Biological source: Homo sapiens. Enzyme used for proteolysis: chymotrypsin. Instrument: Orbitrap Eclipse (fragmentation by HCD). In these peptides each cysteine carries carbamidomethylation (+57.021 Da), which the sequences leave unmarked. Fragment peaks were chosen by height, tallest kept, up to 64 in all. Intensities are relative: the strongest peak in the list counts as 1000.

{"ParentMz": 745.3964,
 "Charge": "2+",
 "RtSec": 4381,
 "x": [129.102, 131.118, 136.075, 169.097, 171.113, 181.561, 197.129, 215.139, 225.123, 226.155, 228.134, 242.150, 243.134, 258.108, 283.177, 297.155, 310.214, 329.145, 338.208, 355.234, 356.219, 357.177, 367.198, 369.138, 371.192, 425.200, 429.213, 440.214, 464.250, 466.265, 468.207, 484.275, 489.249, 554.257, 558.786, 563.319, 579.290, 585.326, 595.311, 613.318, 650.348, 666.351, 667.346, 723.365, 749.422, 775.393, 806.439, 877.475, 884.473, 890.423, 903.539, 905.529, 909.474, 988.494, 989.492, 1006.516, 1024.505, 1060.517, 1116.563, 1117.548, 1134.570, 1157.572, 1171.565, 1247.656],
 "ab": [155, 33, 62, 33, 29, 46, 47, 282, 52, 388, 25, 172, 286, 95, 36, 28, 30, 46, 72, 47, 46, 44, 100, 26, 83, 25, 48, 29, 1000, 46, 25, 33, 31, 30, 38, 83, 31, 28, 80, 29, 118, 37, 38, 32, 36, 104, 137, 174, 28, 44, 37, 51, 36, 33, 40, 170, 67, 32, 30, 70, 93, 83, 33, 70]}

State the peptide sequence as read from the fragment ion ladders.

Charge 2+ and m/z 745.3964 put the neutral mass of the precursor at 1488.778 Da.

y series | from C-terminus | start H2O + H+ (19.018):
y? 367.198: +348.180 = a stretch that the mass alone does not identify
y? 464.250: +97.052 = P
y? 563.319: +99.069 = V
y? 650.348: +87.029 = S
y? 749.422: +99.074 = V
y? 806.439: +57.017 = G
y? 877.475: +71.036 = A
y? 1006.516: +129.041 = E
y? 1134.570: +128.054 = Q
y? 1247.656: +113.086 = L/I
What is left from the last y ion to MH+: 242.13 = possibly E + L/I, or K + N (order not shown)

b-ion ladder, read starting at the N-terminus, from a single proton (1.007):
b2 243.134: +242.127 = possibly E + L/I, or K + N (order not shown)
b3 356.219: +113.085 = L/I
b4 484.275: +128.056 = Q
b5 613.318: +129.043 = E

Result: <242.127>LQEAGVSVP<348.180>, incomplete where a mass is shown. L is written for L/I.

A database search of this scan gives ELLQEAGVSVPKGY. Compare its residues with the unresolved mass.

The gap of 242.127 is EL, calculated 242.127.
The gap of 348.180 is KGY, calculated 348.180.
Calculated mass 1488.782 Da; observed 1488.778 Da.

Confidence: very strong
Ion assignments: immonium Y (136.075); int VP (197.129); a2 (215.139); b2-H2O (225.123); int PK (226.155); int AGV (228.134); int LQ (242.150); b2 (243.134); int QE (258.108); int PKG (283.177); int QEA (329.145); b3-H2O (338.208); int LLQ (355.234); b3 (356.219); int EAGV (357.177); y3 (367.198); int LQE (371.192); y4 (464.250); b4-H2O (466.265); b4 (484.275); y11-H2O++ (558.786); y5 (563.319); a5 (585.326); b5-H2O (595.311); b5 (613.318); y6 (650.348); b6-H2O (666.351); b7-H2O (723.365); y7 (749.422); y8 (806.439); y9 (877.475); b9-H2O (909.474); y10-NH3 (989.492); y10 (1006.516); y11-H2O (1116.563); y11-NH3 (1117.548); y11 (1134.570); y12 (1247.656)